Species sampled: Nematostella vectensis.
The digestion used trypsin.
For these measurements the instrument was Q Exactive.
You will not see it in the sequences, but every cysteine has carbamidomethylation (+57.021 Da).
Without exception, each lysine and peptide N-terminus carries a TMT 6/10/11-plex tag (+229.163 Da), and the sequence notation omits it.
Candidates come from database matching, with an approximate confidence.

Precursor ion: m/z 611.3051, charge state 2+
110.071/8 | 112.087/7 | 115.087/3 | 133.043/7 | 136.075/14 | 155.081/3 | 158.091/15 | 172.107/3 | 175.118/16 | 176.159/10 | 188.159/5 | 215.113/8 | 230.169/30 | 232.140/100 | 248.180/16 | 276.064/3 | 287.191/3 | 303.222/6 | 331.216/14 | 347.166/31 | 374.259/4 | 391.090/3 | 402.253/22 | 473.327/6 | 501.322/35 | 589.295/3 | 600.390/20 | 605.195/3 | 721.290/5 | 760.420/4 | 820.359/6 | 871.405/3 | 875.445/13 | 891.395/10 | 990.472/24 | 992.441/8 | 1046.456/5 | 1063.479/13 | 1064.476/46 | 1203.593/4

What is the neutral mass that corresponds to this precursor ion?
1220.596 Da, where the mass equals 2 times (m/z − 1.00728).

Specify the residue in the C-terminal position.
Arginine [R].

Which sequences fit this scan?
TAVVCDDGR (very high)

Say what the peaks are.
m/z 232.140: y2
m/z 501.322: b3
m/z 347.166: y3
m/z 230.169: cleaved tag
m/z 990.472: b7
m/z 402.253: b2
m/z 600.390: b4
m/z 175.118: y1
m/z 158.091: y1-NH3
m/z 331.216: b1
m/z 875.445: b6
m/z 891.395: y8
m/z 215.113: y2-NH3
m/z 133.043: imm. C(cam)
m/z 112.087: imm. R-NH3
m/z 303.222: a1
m/z 820.359: y7
m/z 473.327: a3
m/z 721.290: y6
m/z 760.420: b5
m/z 374.259: a2
m/z 391.090: internal CDD
m/z 605.195: y5-NH3
m/z 276.064: internal CD

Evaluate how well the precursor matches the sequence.
Calc. m/z 611.3084, error -5.4 ppm.

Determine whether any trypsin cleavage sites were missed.
There are none.

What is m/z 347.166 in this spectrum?
What appears at m/z 347.166 is y3, namely the last 3 residues (DGR), charge 1+.